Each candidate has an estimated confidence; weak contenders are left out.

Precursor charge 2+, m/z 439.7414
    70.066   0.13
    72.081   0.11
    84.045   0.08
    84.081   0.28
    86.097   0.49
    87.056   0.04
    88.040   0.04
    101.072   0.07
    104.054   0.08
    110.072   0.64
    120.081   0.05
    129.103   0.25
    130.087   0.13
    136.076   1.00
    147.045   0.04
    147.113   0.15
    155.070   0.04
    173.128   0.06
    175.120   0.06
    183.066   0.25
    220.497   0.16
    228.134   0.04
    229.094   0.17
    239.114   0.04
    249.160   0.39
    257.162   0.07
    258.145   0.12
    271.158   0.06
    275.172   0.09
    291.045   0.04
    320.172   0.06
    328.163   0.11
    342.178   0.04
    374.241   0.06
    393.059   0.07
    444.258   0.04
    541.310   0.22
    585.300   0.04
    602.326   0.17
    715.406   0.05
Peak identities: 136.076 (immonium Y) | 86.097 (immonium L/I) | 249.160 (a2) | 84.081 (immonium K-NH3) | 129.103 (y1-H2O) | 229.094 (internal NN) | 602.326 (y5) | 147.113 (y1) | 130.087 (y1-NH3) | 258.145 (y2-NH3) | 72.081 (immonium V) | 328.163 (internal NNV) | 275.172 (y2) | 84.045 (immonium Q-NH3) | 101.072 (immonium Q) | 257.162 (y2-H2O) | 374.241 (y3) | 715.406 (y6) | 87.056 (immonium N) | 228.134 (internal IN) | 342.178 (internal INN) | 585.300 (y5-NH3)
Rank 1: YINNVQK (confidence 99%)
Elemental formula: C39H63N11O12
Mass error: +2.8 ppm
Share of listed intensity explained: 66%
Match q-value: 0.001
Protein: Eukaryotic translation initiation factor 3 subunit M (PF3D7_0418200, Q8I1Q5)
Measured neutral mass: 877.468 Da

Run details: Taxon: Plasmodium falciparum 3D7. Saponin-isolated parasites lysed in NP-40 buffer; GFP-Trap immunoprecipitation; SDS elution, short SDS-PAGE stacking, in-gel trypsin digestion; LC-MS/MS on Q Exactive HF with HCD fragmentation. The sample: material: parasite lysate (asexual erythrocytic stages); genotype: GFP-expressing control; treatment: GFP-Trap immunoprecipitation; time: asynchronous culture; medium: RPMI 1640-albumax with human erythrocytes; extract: GFP-Trap eluate, in-gel tryptic digest. Enzyme: trypsin. Data were collected with HCD fragmentation on Q Exactive HF.